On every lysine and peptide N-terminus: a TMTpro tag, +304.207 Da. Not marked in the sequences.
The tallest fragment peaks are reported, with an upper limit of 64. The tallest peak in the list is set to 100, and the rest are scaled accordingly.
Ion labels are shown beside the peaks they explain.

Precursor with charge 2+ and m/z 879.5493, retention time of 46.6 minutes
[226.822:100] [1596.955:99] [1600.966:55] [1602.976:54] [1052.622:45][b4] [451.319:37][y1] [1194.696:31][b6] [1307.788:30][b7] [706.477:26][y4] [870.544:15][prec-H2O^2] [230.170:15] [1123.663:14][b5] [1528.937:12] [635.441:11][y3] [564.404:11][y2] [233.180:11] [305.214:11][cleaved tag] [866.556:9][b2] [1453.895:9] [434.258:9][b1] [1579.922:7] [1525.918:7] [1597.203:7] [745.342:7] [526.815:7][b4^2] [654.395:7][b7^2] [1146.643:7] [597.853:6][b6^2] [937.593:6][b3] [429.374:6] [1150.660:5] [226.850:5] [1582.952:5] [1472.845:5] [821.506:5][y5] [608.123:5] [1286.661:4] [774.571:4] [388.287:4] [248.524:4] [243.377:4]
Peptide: EKADAAIK
Probability correct: 99%
PTMs: only the fixed ones; Formula: C60[13C]21H139N13[15N]6O22; Share of listed intensity explained: 39%; Bonds covered: 7 of 7; Species: Bdellovibrio bacteriovorus; Precursor neutral mass: 1757.084 Da; Residues whose order the peaks leave open: none

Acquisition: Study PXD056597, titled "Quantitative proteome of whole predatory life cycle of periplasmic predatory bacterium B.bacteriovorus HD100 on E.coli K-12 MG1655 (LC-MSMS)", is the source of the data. Species sampled: Bdellovibrio bacteriovorus HD100. Sample details: strain: HD100 and K-12 MG1655; material: cell pellet; genotype: wild type; medium: Ca/HEPES buffer. Proteolysis was carried out with trypsin. Spectra from Orbitrap Fusion Lumos.